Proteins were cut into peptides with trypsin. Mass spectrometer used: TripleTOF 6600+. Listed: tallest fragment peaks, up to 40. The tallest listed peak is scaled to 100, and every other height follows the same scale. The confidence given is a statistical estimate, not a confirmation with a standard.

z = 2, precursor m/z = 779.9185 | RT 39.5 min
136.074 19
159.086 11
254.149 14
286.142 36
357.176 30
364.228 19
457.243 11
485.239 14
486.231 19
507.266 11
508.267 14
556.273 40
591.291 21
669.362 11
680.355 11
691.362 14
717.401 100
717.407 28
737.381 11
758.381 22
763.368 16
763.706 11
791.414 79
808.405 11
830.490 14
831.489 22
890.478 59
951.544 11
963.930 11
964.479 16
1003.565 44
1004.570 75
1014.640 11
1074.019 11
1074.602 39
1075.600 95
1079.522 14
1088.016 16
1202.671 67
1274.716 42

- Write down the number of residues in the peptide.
  Number of residues: 15.

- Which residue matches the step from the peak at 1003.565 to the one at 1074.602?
  The residue mass of alanine (A) is 71.037, which matches the gap of 71.037.

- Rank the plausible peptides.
  ADVAQAIVTVLEDSK, 0.99

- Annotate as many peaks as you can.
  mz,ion
286.14,b3
357.18,b4
457.24,a5
485.24,b5
556.27,b6
591.29,y5
669.36,b7
791.41,y7
890.48,y8
1003.57,y9
1074.60,y10
1202.67,y11

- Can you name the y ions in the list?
  y5, y7, y8, y9, y10 and y11.